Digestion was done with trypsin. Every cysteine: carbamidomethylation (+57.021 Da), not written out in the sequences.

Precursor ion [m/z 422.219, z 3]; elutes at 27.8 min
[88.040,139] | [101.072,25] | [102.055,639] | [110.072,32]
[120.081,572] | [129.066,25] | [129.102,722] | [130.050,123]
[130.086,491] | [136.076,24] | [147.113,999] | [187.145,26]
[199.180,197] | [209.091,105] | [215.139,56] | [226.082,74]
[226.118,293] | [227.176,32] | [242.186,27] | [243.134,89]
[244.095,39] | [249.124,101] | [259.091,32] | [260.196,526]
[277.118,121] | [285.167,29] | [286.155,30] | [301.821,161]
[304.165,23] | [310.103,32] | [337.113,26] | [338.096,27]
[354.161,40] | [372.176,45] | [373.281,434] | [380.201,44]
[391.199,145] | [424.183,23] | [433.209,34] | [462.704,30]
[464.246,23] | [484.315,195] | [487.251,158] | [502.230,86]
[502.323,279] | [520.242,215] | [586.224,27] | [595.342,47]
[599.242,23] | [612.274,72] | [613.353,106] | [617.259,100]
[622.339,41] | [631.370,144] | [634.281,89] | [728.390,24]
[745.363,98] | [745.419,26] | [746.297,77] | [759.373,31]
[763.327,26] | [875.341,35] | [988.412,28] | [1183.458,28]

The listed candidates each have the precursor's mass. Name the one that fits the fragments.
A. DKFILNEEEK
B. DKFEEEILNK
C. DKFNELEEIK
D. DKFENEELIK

The peptide is DKFENEELIK (D). Matched b and y ions stand at 2 for A, 4 for B, 5 for C and 11 for D.

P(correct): 0.99
Peak assignments:
m/z 147.113: y1
m/z 129.102: y1-H2O
m/z 102.055: imm E
m/z 120.081: imm F
m/z 260.196: y2
m/z 130.086: y1-NH3
m/z 373.281: y3
m/z 226.118: b2-H2O
m/z 502.323: y4
m/z 520.242: b4
m/z 199.180: int LI-CO
m/z 484.315: y4-H2O
m/z 391.199: b3
m/z 631.370: y5
m/z 88.040: a1
m/z 277.118: int FE
m/z 613.353: y5-H2O
m/z 249.124: int FE-CO
m/z 617.259: b5-NH3
m/z 634.281: b5
m/z 243.134: int EL
m/z 502.230: b4-H2O
m/z 746.297: b6-NH3
m/z 226.082: int EN-H2O
m/z 215.139: int EL-CO
m/z 372.176: int EEL
m/z 244.095: int EN
m/z 875.341: b7-NH3
m/z 227.176: int LI
m/z 259.091: int EE
m/z 242.186: y2-H2O
m/z 745.419: y6
m/z 187.145: y3++
m/z 763.327: b6
m/z 728.390: y6-NH3